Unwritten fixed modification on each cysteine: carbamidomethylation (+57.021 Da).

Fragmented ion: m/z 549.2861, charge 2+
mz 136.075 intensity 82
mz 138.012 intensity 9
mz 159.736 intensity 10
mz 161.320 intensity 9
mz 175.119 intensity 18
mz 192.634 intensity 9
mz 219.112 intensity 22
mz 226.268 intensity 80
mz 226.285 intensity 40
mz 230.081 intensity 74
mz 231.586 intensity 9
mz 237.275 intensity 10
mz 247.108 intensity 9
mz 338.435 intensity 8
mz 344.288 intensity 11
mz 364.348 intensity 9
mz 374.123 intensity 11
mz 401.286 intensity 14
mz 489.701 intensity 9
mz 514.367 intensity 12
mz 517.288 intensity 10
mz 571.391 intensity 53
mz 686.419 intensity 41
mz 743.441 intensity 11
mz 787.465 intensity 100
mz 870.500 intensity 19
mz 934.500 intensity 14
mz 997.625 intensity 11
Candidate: YM(ox)TDGLLLR, probability 99%
Modified residues: oxidation on M2
Elemental formula: C48H80N12O15S
Monoisotopic mass: 1096.5587 Da
Precursor mass error: -0.9 ppm
Intensity explained: 52%
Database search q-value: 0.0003
From protein: RNA helicase (CHLRE_07g329150v5, A0A2K3DJQ8)
Species: Chlamydomonas reinhardtii
Neutral mass: 1096.558 Da
Identified fragments: immonium Y (136.075), y1 (175.119), b2-CH4SO (247.108), y3 (401.286), y4 (514.367), p-CH4SO++ (517.288), y5 (571.391), y6 (686.419), y7 (787.465), y8-CH4SO (870.500), y8 (934.500)

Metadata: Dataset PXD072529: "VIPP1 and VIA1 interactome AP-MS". The study covers Synechocystis sp. PCC 6803 and Chlamydomonas reinhardtii. Digitonin lysis, anti-VIPP1 (Protein A Dynabeads) or anti-FLAG M2 immunoprecipitation, SDS-PAGE, in-gel reduction, alkylation and trypsin digestion; nano-LC C18 with Orbitrap Exploris 480 FAIMS DDA or Orbitrap Astral DIA. The sample: extract: co-immunoprecipitation eluate, in-gel trypsin digest. Proteins were cut into peptides with trypsin. How were the ions fragmented? By HCD.